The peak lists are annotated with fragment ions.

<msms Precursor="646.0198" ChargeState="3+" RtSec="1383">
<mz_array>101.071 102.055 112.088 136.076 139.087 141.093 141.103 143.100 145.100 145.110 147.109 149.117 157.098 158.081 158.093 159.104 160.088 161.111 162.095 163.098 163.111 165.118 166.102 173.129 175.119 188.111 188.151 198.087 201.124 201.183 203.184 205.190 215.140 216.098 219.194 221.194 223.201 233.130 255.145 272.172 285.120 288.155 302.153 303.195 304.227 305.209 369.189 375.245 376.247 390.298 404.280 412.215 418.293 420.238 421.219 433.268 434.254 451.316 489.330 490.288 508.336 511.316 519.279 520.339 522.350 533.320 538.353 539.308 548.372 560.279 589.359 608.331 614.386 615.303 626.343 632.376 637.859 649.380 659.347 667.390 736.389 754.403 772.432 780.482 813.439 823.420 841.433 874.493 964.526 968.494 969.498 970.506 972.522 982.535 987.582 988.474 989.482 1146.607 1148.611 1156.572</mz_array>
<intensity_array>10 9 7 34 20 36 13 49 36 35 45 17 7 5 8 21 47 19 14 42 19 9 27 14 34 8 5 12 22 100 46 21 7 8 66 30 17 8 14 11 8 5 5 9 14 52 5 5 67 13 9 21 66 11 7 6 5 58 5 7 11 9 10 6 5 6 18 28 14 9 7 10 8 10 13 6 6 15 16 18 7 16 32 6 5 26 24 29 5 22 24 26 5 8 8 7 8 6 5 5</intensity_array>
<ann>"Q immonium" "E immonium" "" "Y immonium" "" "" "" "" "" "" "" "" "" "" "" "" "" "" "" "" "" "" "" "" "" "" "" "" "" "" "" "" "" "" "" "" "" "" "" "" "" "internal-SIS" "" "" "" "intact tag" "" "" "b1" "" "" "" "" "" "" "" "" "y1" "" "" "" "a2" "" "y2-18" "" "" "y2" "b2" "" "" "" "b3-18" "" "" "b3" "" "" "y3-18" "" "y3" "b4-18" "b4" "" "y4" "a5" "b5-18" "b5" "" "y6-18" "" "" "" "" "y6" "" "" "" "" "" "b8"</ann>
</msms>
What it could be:
  [iTRAQ8plex]-AYSQSISDLESK[iTRAQ8plex] (confidence 99%)
Molecular formula: C70[13C]14H138N20[15N]2O29 | Calculated monoisotopic mass: 1935.0410 Da | Mass error: -1.8 ppm | Share of listed intensity explained: 25% | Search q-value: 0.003 | Species: Microcystis aeruginosa | Measured neutral mass: 1935.038 Da

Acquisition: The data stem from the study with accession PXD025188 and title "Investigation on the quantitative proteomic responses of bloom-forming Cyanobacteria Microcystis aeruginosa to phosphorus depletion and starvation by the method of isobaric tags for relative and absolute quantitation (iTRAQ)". Sample origin: Microcystis aeruginosa. Recorded for this sample: strain: FACHB-905; material: cells; medium: BG-11 with varied phosphorus; time: 7 days; mixed conditions: phosphorus 5.4 mg/L (2 replicates), 0.054 mg/L (3 replicates), 0 mg/L (3 replicates); fraction: SCX fraction 6. The peptides result from digestion with trypsin. Instrument = Q Exactive HF; fragmentation = HCD.